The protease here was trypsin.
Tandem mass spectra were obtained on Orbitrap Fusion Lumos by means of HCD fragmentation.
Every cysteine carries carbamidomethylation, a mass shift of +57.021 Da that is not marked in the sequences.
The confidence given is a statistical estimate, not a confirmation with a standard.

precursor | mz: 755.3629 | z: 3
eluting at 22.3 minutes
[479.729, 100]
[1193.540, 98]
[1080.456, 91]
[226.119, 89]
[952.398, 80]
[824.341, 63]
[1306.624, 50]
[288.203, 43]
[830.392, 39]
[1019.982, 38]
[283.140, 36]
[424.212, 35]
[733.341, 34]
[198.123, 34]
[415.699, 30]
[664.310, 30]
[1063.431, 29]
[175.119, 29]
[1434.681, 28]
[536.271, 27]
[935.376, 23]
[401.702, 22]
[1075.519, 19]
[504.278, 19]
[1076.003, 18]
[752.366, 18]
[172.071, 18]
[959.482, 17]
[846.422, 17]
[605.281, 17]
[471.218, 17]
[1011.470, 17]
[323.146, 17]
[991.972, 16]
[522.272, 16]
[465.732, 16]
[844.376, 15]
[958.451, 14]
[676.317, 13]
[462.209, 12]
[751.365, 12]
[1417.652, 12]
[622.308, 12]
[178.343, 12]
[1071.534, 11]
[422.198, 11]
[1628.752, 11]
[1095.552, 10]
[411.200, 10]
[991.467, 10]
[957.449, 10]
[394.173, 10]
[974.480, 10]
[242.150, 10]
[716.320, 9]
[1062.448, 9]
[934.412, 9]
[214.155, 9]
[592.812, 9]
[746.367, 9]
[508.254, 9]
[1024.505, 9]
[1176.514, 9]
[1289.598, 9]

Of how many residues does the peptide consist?
Residues: 19.

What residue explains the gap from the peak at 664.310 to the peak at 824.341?
Here the gap is 160.031, a match for cysteine (C) with carbamidomethylation with its residue mass of 160.031.

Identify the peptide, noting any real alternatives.
PQGPQQGHQILQQCCSELR (near certain, 99%)

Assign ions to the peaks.
y_1: 175.119
a_2: 198.123
QI-CO internal: 214.155
b_2: 226.119
QI internal: 242.150
b_3: 283.140
y_2: 288.203
QGH internal: 323.146
QGPQ internal: 411.200
b_8²⁺: 415.699
b_9-NH3²⁺: 471.218
b_9²⁺: 479.729
y_4: 504.278
b_5: 508.254
b_10²⁺: 536.271
b_11²⁺: 592.812
y_5: 664.310
PQQGHQ internal: 676.317
y_6: 824.341
b_8: 830.392
y_7-NH3: 935.376
y_7: 952.398
b_9: 958.451
y_16²⁺: 991.467
y_16²⁺ iso1: 991.972
y_17-NH3²⁺: 1011.470
y_17²⁺: 1019.982
y_8-H2O: 1062.448
y_8-NH3: 1063.431
b_10: 1071.534
y_8: 1080.456
y_9-NH3: 1176.514
y_9: 1193.540
y_10-NH3: 1289.598
y_10: 1306.624
y_11-NH3: 1417.652
y_11: 1434.681
y_13: 1628.752

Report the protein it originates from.
2S seed storage protein 2 (AT2S2, P15458), residues 89 to 107; it is shared, with other genes numbering 2.

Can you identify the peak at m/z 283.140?
The annotation at m/z 283.140 is b_3, which stands for the first 3 residues (PQG), charge 1+.